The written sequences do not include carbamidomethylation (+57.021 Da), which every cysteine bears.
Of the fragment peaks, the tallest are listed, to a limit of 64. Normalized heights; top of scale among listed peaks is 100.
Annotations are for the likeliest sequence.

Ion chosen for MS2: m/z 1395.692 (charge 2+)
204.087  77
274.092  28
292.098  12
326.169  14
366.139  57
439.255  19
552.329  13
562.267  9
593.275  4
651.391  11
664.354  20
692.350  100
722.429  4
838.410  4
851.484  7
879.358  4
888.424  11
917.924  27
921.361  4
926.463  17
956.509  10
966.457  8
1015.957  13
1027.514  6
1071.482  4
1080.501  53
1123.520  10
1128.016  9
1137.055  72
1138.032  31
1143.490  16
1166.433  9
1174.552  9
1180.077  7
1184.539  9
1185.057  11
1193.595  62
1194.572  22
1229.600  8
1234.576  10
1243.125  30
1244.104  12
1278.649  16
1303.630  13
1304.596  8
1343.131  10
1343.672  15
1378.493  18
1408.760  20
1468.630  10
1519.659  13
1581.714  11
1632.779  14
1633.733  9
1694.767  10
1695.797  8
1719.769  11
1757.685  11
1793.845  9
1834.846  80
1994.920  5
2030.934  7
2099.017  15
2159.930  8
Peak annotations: internal PVE = 326.17, internal PVEL = 439.26, b4+ = 593.28, a5+ = 664.35, b5+ = 692.35, b15++ = 917.92, b7+ = 926.46, b16++ = 966.46, b8+ = 1027.51, b18-H2O++ = 1071.48, b18++ = 1080.50, b19++ = 1137.06, b20-NH3++ = 1185.06, b20++ = 1193.60, b21++ = 1243.13, b22++ = 1278.65, b10+ = 1303.63, b13+ = 1632.78, b15+ = 1834.85, b17+ = 2030.93, y19+ = 2099.02
Top candidate: YRSWVPHTFESELSDPVELLVAES, probability 99%
Chemical formula: C127H188N30O41
Monoisotopic mass: 2789.3548 Da
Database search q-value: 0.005
Source protein: Alpha-1B-glycoprotein (A1BG, P04217)
Residues: 472-495
Protein's organism: Homo sapiens
Precursor neutral mass: 2789.369 Da
Order not shown by the fragments: Y1-W4, P6-H7, F9-E10, S11-L13, S14-D15, E23-S24

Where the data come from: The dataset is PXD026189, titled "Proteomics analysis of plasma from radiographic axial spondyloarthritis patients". Organism of origin: Homo sapiens. Sample details: material: depleted plasma; treatment: adalimumab; clinical group: axial spondyloarthritis, non-responder. Peptides were produced with trypsin as the protease. MS/MS acquired on Q Exactive HF.